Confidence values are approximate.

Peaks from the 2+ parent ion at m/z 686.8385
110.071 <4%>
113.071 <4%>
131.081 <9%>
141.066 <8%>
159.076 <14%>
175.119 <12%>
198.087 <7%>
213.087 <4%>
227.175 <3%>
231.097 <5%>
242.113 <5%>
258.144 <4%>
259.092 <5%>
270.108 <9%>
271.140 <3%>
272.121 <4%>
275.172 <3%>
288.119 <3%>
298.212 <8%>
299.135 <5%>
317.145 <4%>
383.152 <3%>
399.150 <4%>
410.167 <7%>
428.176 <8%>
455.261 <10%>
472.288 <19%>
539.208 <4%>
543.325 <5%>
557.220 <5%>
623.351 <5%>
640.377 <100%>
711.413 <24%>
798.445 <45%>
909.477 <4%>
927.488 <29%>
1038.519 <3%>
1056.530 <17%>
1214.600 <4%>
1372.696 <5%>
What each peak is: 175.12 y1; 472.29 y4; 543.33 y5; 640.38 y6; 711.41 y7; 798.45 y8; 927.49 y9; 1056.53 y10; 1214.60 y12; 159.08 b2; 317.15 b4; 455.26 y4-NH3; 623.35 y6-NH3; 909.48 y9-H2O; 1038.52 y10-H2O; 141.07 b2-H2O; 198.09 b3-H2O; 299.14 b4-H2O; 428.18 b5-H2O; 557.22 b6-H2O; 131.08 a2; 213.09 internal TE-H2O; 231.10 internal TE; 259.09 internal EE; 270.11 internal GTE-H2O; 288.12 internal GTE
Likeliest peptide: GTGTEESAPAPSLR
Certainty: 0.99
Close rivals: none
Matched intensity: 86%; Cleavages seen: 9 of 13; Stretches of unproven order: G1-T2, G3-T4, P11-L13

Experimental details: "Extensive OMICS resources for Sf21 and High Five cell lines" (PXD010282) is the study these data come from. The study's record names Spodoptera frugiperda and Trichoplusia ni. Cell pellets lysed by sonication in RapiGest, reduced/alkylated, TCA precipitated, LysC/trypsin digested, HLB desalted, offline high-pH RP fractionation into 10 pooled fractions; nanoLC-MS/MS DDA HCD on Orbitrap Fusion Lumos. Sample details: strain: Sf21; material: cells; extract: tryptic peptides, high pH reversed-phase prefractionated; method: MaxQuant Andromeda peak list, HCD FTMS. The peptides come from proteins digested with trypsin. Note that fragments of known charge are reported as if singly charged.